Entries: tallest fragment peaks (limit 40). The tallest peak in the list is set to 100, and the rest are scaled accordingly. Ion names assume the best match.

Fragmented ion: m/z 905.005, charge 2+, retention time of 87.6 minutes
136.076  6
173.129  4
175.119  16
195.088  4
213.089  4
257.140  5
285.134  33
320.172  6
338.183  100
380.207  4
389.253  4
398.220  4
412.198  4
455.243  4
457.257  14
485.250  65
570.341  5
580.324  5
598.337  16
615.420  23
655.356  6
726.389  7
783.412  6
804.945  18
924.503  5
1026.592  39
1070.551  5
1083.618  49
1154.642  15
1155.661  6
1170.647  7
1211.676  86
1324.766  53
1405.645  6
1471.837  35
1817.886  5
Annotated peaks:
b3	338.183
y13	1211.676
b4	485.250
y14	1324.766
y11	1083.618
y10	1026.592
y15	1471.837
int(HF)	285.134
y5	615.420
y16²⁺	804.945
y1	175.119
b5	598.337
y12	1154.642
a4	457.257
b7	726.389
b8	783.412
b3-H2O	320.172
b6	655.356
a5	570.341
int(HF-CO)	257.140
b5-H2O	580.324
int(HFIG)	455.243
a2	173.129
int(HFI)	398.220
y3	389.253
Leading candidate: TVHFIGAGPGAADLITLR
Estimated probability: 99%
PTMs: none; Elemental formula: C82H133N23O23; Cleavages seen: 10 of 17; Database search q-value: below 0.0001; Organism: Paracoccus denitrificans; Neutral mass: 1807.995 Da; Order taken from the database: T1-V2, P9-D13, T16-L17

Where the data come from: The sample was obtained from Paracoccus denitrificans PD1222. The sample: strain: PD1222; material: cells; time: mid-exponential phase; extract: SDS lysate, tryptic peptides (SP3). The enzyme used for digestion was trypsin. The instrument in this experiment was Q Exactive.